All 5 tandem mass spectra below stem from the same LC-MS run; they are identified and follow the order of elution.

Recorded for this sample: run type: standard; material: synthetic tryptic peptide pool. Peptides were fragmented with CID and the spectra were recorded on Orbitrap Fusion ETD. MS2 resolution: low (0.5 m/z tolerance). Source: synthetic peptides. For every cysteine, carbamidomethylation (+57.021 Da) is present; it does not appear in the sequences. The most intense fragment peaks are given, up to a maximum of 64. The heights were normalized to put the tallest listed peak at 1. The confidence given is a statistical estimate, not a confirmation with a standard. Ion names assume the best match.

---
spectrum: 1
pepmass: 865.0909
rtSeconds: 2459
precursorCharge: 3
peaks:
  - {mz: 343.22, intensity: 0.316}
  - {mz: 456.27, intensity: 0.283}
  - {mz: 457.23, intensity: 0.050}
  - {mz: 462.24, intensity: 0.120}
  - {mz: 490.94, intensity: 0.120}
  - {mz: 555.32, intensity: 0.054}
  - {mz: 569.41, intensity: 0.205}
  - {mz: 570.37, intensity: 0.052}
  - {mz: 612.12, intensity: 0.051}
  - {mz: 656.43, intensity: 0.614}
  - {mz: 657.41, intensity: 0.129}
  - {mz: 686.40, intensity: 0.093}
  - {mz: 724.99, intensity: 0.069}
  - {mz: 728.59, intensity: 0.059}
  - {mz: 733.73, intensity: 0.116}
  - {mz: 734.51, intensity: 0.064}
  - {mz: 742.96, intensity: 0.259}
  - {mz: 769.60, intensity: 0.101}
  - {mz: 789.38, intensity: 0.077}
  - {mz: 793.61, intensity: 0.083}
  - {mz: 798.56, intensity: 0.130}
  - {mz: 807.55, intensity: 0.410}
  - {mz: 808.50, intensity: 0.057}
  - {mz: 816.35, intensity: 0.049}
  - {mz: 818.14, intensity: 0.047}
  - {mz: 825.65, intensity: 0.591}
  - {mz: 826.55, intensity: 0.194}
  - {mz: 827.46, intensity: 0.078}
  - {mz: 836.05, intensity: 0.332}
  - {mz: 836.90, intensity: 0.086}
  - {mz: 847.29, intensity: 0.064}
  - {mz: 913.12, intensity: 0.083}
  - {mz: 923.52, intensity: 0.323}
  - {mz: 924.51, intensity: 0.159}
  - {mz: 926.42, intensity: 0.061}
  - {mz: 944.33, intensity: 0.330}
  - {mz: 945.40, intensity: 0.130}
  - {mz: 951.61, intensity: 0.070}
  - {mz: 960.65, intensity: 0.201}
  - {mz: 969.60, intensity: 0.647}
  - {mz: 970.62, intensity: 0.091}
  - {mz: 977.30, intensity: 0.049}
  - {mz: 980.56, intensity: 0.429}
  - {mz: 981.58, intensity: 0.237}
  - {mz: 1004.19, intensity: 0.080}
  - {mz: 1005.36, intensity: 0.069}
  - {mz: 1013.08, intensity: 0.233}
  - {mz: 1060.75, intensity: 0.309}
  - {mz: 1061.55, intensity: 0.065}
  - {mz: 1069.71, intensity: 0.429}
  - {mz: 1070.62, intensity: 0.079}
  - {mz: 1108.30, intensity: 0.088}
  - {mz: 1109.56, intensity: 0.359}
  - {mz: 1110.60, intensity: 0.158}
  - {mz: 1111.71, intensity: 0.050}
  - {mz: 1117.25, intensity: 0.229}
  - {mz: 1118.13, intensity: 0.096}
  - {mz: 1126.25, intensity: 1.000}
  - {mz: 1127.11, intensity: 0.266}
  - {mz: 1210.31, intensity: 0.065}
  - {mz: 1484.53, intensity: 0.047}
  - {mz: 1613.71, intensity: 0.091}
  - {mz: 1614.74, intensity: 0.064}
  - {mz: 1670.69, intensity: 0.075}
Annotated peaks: y3 at 343.22; y4 at 456.27; y5 at 569.41; y6 at 656.43; y7 at 769.60; y9 at 923.52; y9++ at 462.24; y10 at 980.56; y10++ at 490.94; y11 at 1109.56; y11++ at 555.32; y12++ at 612.12; y16++ at 825.65; y19++ at 977.30; b9 at 944.33; b13++ at 686.40; b14 at 1484.53; b14++ at 742.96; b15 at 1613.71; b15++ at 807.55; b16 at 1670.69; b16++ at 836.05; b18++ at 913.12; b19++ at 969.60; b20++ at 1013.08; b21++ at 1069.71; b22++ at 1126.25; b24++ at 1210.31; y16-H2O++ at 816.35; b9-H2O at 926.42; b15-H2O++ at 798.56; b19-H2O++ at 960.65; b21-H2O++ at 1060.75; b22-H2O++ at 1117.25; y14++ or b14-H2O++ at 733.73; y4 isotope at 457.23; y5 isotope at 570.37; y6 isotope at 657.41; y9 isotope at 924.51; b9 isotope at 945.40; y10 isotope at 981.58; y11 isotope at 1110.60; b15 isotope at 1614.74
Peptide: GHMDLSSSEPSQDIEGPGLSILPAR - confident
Modified residues: none; Backbone bonds with an ion: 12 of 24

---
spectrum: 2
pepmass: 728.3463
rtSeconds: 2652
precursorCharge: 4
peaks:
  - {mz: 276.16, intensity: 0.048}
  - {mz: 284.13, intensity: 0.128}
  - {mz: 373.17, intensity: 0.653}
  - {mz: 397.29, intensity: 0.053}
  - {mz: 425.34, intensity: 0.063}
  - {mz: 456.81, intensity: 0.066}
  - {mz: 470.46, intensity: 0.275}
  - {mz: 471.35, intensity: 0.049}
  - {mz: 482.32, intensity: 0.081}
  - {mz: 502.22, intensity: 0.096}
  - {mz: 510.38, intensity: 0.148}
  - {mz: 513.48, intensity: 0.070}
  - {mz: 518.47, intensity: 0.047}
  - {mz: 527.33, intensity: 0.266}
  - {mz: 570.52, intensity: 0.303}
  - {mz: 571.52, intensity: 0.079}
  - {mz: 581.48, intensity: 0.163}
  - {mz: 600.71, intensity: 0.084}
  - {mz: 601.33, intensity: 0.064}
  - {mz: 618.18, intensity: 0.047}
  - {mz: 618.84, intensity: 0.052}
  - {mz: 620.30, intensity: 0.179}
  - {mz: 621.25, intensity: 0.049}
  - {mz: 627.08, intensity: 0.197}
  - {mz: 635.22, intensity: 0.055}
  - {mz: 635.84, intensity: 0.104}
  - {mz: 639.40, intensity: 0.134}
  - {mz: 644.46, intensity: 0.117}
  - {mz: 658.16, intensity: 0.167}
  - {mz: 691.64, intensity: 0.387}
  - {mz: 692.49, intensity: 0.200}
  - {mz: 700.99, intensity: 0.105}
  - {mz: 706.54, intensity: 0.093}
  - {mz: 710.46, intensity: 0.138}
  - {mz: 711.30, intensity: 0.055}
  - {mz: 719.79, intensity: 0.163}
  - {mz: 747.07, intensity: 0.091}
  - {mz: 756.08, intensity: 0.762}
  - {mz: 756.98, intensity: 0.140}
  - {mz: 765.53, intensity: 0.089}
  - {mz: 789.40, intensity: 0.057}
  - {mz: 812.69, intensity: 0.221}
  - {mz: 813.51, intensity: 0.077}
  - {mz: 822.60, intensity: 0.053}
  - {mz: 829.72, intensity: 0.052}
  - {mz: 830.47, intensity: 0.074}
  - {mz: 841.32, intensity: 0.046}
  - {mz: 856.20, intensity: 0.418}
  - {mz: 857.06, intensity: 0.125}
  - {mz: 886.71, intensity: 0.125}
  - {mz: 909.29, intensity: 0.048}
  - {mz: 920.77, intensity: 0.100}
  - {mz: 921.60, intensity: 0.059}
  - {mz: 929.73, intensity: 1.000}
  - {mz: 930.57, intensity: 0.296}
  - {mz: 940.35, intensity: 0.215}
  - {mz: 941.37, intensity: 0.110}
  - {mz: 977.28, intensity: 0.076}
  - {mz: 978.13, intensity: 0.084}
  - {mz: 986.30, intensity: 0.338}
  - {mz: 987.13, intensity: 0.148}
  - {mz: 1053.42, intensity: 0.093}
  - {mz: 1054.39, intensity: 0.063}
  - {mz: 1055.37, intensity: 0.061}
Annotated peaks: y9++ at 570.52; y10++ at 627.08; y12++ at 756.08; y13++ at 812.69; y14++ at 856.20; y15++ at 929.73; y15+++ at 620.30; y16++ at 986.30; y22+++ at 909.29; b7 at 841.32; b8 at 940.35; b9 at 1053.42; b10++ at 600.71; b11++ at 644.46; b12++ at 700.99; b13++ at 765.53; b15++ at 886.71; b8 isotope at 941.37; b9 isotope at 1054.39
Peptide: NAEHNDCVIFSLEELSLHQQEIER - confident
Modified residues: only the fixed ones; Backbone bonds with an ion: 10 of 23

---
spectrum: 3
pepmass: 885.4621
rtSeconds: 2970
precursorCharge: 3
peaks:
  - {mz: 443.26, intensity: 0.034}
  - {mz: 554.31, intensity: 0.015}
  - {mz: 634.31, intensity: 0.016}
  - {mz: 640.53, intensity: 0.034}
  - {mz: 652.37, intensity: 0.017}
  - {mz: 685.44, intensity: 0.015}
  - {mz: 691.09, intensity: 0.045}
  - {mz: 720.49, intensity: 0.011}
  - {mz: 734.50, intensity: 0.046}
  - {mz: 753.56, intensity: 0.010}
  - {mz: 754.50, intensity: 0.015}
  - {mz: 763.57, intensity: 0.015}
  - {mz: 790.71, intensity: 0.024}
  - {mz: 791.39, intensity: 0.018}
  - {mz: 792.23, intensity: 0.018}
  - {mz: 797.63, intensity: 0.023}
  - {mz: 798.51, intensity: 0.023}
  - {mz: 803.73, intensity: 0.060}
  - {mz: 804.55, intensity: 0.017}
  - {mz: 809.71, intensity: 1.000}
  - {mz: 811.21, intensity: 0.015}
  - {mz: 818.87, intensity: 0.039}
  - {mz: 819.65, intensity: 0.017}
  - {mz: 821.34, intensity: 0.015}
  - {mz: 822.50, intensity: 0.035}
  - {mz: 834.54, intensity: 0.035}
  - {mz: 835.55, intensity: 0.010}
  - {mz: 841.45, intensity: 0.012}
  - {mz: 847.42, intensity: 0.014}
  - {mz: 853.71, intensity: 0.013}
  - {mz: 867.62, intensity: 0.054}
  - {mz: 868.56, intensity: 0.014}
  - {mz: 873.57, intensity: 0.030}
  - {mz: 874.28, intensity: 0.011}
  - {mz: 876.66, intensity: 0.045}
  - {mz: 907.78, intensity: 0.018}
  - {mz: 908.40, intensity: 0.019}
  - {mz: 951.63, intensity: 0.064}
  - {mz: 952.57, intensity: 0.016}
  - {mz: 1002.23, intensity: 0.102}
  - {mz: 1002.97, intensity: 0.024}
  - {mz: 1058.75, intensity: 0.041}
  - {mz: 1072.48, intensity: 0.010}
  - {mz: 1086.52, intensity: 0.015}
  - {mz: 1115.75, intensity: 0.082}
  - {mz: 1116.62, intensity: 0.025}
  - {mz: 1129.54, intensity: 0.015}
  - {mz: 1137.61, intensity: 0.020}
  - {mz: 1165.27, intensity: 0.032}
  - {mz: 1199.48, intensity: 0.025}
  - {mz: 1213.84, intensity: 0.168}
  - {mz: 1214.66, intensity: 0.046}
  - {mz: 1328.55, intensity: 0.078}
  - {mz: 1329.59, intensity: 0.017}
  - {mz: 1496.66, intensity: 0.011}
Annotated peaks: y8++ at 443.26; y12++ at 640.53; y13++ at 691.09; y14++ at 734.50; y16++ at 834.54; y18++ at 951.63; y19++ at 1002.23; y20++ at 1058.75; y21++ at 1115.75; y22++ at 1165.27; y23++ at 1213.84; y23+++ at 809.71; b8-H2O at 822.50; b17-H2O++ at 876.66
Peptide: DLPVNLTSFSLSTPSPLETNHSLGK - confident
Modified residues: none; Backbone bonds with an ion: 11 of 24

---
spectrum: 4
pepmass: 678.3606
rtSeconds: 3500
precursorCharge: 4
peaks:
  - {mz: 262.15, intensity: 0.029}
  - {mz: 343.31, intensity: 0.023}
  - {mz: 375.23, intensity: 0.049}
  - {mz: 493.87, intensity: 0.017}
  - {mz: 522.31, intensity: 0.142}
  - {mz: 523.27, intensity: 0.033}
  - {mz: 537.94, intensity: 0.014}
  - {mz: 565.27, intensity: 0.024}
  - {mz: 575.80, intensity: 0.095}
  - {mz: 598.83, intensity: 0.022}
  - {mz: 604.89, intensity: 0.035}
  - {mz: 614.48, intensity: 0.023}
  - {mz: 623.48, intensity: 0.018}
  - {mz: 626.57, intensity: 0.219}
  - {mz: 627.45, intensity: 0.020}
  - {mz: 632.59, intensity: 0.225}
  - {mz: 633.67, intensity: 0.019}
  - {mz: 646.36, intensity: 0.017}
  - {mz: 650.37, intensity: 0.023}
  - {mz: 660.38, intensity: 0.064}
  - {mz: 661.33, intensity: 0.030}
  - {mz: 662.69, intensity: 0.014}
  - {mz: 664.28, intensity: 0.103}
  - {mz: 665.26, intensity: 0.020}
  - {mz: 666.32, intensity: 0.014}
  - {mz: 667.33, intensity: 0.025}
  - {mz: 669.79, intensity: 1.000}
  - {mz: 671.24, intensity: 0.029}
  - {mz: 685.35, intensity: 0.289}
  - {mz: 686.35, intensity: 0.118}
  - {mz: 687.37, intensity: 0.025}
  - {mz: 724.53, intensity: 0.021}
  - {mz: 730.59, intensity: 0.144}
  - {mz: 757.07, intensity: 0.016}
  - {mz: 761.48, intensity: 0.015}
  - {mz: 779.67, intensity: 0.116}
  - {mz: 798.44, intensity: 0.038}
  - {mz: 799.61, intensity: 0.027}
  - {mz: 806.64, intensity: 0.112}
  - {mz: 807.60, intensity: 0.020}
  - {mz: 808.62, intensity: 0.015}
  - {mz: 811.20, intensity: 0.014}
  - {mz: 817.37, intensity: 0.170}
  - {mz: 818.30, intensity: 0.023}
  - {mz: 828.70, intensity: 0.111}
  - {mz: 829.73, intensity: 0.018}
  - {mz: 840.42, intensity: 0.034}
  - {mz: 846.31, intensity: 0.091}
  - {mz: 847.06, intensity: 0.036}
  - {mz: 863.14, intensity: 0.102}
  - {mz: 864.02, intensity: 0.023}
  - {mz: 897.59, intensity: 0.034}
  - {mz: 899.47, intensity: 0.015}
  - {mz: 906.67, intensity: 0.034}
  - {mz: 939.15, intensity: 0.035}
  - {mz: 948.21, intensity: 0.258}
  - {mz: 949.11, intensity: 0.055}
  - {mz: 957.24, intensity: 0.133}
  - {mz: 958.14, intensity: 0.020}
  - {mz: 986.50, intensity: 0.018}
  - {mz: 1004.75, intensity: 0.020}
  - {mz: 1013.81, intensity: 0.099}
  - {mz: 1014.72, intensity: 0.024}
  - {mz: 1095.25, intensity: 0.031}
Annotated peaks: y2 at 262.15; y3 at 375.23; y4 at 522.31; y5 at 685.35; y5++ at 343.31; y6 at 798.44; b12++ at 614.48; b16++ at 806.64; b17++ at 863.14; b17+++ at 575.80; b18++ at 906.67; b19++ at 957.24; b20++ at 1013.81; b21++ at 1095.25; b21+++ at 730.59; b22+++ at 779.67; b23+++ at 817.37; b24+++ at 846.31; y5-H2O at 667.33; b18-H2O++ at 897.59; b19-H2O++ at 948.21; y4 isotope at 523.27; y5 isotope at 686.35
Peptide: TTHAPPGDTLVHLGDVLSTLYFISR - confident
Modified residues: none; Backbone bonds with an ion: 10 of 24

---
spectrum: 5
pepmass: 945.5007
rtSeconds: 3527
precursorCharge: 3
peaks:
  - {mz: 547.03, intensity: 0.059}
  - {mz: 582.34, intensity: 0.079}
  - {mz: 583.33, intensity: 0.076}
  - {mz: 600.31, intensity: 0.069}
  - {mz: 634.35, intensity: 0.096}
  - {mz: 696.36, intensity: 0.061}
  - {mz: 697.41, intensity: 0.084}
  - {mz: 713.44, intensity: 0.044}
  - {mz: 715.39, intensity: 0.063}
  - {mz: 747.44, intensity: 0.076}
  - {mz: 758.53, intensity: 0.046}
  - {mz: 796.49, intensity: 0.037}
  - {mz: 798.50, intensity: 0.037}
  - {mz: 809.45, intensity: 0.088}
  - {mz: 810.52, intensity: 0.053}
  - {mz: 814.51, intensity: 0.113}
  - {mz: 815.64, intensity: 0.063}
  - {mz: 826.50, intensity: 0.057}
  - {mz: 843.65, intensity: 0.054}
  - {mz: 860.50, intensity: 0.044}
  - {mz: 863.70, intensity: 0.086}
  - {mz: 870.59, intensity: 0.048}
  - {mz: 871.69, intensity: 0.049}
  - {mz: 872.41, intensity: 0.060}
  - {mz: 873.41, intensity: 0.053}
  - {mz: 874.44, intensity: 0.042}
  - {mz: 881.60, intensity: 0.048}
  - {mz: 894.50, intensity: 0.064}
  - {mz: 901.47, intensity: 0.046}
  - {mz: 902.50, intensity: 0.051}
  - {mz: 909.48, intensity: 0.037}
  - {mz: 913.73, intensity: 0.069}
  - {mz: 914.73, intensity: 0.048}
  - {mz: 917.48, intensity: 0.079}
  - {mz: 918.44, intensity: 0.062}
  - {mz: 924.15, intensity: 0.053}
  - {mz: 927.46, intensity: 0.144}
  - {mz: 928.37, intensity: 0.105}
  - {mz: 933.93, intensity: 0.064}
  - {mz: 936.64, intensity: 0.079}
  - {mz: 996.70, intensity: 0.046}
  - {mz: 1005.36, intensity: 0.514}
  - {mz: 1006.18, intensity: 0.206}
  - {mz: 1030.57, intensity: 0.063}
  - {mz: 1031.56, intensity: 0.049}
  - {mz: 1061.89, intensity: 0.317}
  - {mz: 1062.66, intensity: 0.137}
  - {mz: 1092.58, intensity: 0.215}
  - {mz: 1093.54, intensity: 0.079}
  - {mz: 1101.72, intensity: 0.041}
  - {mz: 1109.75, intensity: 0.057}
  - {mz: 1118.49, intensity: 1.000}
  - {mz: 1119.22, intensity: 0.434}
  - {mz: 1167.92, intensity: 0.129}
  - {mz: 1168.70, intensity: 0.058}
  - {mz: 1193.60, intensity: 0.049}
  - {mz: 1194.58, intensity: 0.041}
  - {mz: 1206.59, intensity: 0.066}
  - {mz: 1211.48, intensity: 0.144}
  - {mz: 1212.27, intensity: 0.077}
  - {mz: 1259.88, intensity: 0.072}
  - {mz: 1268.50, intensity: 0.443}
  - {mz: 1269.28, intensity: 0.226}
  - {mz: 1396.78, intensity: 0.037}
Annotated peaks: y6 at 634.35; y7 at 747.44; y8 at 894.50; y10 at 1092.58; y11 at 1206.59; y15++ at 843.65; y18++ at 1005.36; y19++ at 1061.89; y20++ at 1118.49; y21++ at 1167.92; y22++ at 1211.48; y23++ at 1268.50; b5 at 600.31; b6 at 713.44; b7 at 826.50; b13++ at 758.53; b5-H2O at 582.34; b6-NH3 at 696.36; b7-NH3 at 809.45; b7-NH3 isotope at 810.52; y10 isotope at 1093.54
Peptide: WLNSVLLPLLHNDLNPTFLPESSSK - fairly confident
Modified residues: none; Backbone bonds with an ion: 13 of 24